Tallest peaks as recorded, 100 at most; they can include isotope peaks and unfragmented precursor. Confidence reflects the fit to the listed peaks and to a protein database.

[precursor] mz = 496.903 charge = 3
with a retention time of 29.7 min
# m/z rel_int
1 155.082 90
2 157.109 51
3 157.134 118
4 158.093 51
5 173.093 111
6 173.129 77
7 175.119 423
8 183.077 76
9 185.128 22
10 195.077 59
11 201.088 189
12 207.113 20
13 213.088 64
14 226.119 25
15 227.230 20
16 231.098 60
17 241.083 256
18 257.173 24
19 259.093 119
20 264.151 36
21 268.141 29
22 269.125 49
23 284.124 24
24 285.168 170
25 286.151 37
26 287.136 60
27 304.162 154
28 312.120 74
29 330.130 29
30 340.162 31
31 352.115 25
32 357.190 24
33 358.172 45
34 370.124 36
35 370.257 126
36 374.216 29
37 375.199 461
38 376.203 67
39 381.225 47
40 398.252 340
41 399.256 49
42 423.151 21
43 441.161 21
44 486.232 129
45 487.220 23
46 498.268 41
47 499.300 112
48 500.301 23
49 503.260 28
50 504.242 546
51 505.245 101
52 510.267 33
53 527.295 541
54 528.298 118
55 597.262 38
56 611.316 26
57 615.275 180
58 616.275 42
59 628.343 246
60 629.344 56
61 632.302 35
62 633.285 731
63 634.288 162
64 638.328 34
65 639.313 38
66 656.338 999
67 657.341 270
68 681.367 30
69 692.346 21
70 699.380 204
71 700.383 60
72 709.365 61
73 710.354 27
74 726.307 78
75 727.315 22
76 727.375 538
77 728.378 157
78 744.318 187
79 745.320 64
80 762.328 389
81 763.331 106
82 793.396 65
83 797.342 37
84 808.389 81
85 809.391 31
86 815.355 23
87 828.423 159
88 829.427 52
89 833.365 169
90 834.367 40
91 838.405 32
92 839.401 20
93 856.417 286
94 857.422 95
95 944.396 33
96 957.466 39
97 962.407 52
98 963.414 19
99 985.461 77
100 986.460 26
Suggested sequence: RQLEEAEEEAQ(deam)R (99%)
Molecular formula: C59H97N19O26 | Monoisotopic mass: 1487.6852 Da | Bonds covered: 10 of 11 | Protein: Myosin-9 isoform X1 (myh9b, A0AC58J082) | Position in protein: 1880-1891 | Taxon: Danio rerio | Residues whose order the peaks leave open: R1-Q2
Fragment ions:
y1-H2O 157.109
y1-NH3 158.093
internal EA-CO 173.093
y1 175.119
internal EA-H2O 183.077
internal EA 201.088
internal EE-CO 231.098
internal EE-H2O 241.083
a2 257.173
internal EE 259.093
b4(2+) 264.151
b2-NH3 268.141
b2 285.168
y2-H2O 286.151
y2-NH3 287.136
y2 304.162
internal EEA-H2O 312.120
internal EEA 330.130
y3-H2O 357.190
y3-NH3 358.172
a3 370.257
y3 375.199
y3+i 376.203
b3-NH3 381.225
b3 398.252
b3+i 399.256
y4-H2O 486.232
y4-NH3 487.220
a4 499.300
a4+i 500.301
y4 504.242
y4+i 505.245
b4-NH3 510.267
b4 527.295
b4+i 528.298
y5-H2O 615.275
y5-H2O+i 616.275
a5 628.343
a5+i 629.344
y5 633.285
y5+i 634.288
b5-H2O 638.328
b5-NH3 639.313
b5 656.338
b5+i 657.341
a6 699.380
a6+i 700.383
b6-H2O 709.365
b6-NH3 710.354
b6 727.375
b6+i 728.378
y6-H2O 744.318
y6-H2O+i 745.320
y6 762.328
y6+i 763.331
y7-H2O 815.355
a7 828.423
a7+i 829.427
y7 833.365
y7+i 834.367
b7-H2O 838.405
b7-H2O+i 839.401
b7 856.417
b7+i 857.422
y8-H2O 944.396
a8 957.466
y8 962.407
y8+i 963.414
b8 985.461
b8+i 986.460

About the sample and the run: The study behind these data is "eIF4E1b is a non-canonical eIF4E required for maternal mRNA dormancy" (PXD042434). Taxon: Danio rerio. Protease for the digest: trypsin. Peptides were fragmented with HCD.